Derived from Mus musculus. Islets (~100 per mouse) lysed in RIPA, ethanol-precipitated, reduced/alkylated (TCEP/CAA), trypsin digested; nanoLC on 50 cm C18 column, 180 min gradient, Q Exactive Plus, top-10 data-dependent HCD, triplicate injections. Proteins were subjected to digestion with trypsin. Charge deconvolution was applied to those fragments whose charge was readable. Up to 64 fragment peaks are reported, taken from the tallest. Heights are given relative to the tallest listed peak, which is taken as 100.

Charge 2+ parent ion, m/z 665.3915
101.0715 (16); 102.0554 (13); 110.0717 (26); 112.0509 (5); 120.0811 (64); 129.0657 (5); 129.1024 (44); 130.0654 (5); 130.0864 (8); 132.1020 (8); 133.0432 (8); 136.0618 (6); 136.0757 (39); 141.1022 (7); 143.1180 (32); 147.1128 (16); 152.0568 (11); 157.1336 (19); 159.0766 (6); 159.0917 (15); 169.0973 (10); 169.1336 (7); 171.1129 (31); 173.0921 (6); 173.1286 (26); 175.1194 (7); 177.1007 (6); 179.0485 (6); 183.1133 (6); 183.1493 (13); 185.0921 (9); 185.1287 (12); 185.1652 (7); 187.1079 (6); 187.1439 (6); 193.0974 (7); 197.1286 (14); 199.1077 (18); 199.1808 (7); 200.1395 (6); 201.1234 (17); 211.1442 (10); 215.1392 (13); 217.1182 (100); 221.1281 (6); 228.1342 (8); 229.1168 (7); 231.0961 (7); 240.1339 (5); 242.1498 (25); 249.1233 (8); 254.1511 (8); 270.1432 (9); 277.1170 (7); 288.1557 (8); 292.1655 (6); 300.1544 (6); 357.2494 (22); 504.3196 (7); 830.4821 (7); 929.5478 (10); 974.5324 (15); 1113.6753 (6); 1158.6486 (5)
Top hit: KQYPISLVLAPT, fair, 75%
Observed mass: 1328.768 Da
Annotated peaks:
y2	217.1182
y3	288.1557
b7	830.4821
b8	929.5478
b10	1113.6753
y1-H2O	102.0554
y2-H2O	199.1077
y3-H2O	270.1432
b2-NH3	240.1339
Q immonium	101.0715
Y immonium	136.0757